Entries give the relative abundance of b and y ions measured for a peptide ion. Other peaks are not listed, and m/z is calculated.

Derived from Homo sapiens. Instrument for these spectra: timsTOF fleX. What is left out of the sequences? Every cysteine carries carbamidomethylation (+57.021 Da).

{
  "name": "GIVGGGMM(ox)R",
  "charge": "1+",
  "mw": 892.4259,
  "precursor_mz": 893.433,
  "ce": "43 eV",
  "mz_array": [327.2027,384.2242,567.2378,624.2592,723.3276],
  "intensity_array": [93,83,100,83,47],
  "ann": ["b4","b5","y5","y6","y7"]
}

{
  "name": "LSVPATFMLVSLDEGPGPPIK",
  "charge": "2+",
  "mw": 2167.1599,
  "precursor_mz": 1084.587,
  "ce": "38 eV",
  "mz_array": [468.2816,608.3766,665.3981,716.3978,794.4407,847.4382,909.4677,960.5223,1022.5517,1059.5907,1109.5837,1208.6521,1452.7767],
  "intensity_array": [71,89,100,73,90,61,86,51,84,54,77,41,23],
  "ann": ["b5","y6","y7","b7","y8","b8","y9","b9","y10","b10","y11","y12","y14"]
}

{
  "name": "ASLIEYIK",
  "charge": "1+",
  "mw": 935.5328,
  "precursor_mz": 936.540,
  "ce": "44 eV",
  "mz_array": [514.2871,552.3028,665.3868,677.3505,790.4345],
  "intensity_array": [96,76,60,100,26],
  "ann": ["b5","y4","y5","b6","b7"]
}